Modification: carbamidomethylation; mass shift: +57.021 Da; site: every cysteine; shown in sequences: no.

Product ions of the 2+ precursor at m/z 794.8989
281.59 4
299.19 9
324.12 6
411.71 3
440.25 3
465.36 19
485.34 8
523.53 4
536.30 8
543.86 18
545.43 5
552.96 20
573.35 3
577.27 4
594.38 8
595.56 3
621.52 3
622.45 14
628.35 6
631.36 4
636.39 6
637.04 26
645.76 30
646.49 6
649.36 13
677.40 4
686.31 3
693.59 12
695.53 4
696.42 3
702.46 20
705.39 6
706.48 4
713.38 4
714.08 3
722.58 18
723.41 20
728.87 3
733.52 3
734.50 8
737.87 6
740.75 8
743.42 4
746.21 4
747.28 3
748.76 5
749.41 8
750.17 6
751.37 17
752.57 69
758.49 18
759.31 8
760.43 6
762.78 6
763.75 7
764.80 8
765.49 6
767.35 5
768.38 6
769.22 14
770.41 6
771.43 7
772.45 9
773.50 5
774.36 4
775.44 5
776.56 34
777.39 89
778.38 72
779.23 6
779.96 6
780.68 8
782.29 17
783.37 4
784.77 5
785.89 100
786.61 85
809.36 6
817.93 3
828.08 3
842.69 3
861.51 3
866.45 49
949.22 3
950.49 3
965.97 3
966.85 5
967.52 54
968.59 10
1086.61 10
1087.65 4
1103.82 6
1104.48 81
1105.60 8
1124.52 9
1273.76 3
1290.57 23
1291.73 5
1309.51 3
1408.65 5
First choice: NALWHTGNTEGQVR(+6)
Confidence: very high
Other contenders: none close
Modifications: a heavy SILAC label on R14
Elemental formula: C61[13C]6H103N23O22
Theoretical neutral mass: 1587.7849 Da
Matched intensity: 44%
Bonds covered: 10 of 13
Protein: Thrombospondin-2 (Thbs2, Q03350)
Location: 1080-1093
Organism: Mus musculus
Precursor neutral mass: 1587.783 Da
Peak assignments: 465.36 = y4 | 594.38 = y5 | 809.36 = y7 | 866.45 = y8 | 967.52 = y9 | 1104.48 = y10 | 552.96 = y10²⁺ | 1290.57 = y11 | 645.76 = y11²⁺ | 702.46 = y12²⁺ | 737.87 = y13²⁺ | 299.19 = b3 | 485.34 = b4 | 622.45 = b5 | 723.41 = b6 | 1124.52 = b10 | 1408.65 = b13 | 677.40 = y6-H2O | 950.49 = y9-NH3 | 1086.61 = y10-H2O | 543.86 = y10-H2O²⁺ | 637.04 = y11-H2O²⁺ | 693.59 = y12-H2O²⁺ | 705.39 = b6-H2O | 785.89 = p-H2O²⁺ | 595.56 = y5+i | 968.59 = y9+i | 1105.60 = y10+i

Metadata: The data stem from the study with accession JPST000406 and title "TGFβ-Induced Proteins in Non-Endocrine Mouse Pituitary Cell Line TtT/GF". The sample comes from Mus musculus. The sample: strain: TtT/GF; material: cultured cells; silac mix: vehicle (light) and SB431542 TGFβ receptor I inhibitor (heavy); fraction: fraction 13. Proteins were cut into peptides with trypsin. Instrument | LTQ Orbitrap. Low-resolution MS/MS; allow 0.5 m/z on fragment masses.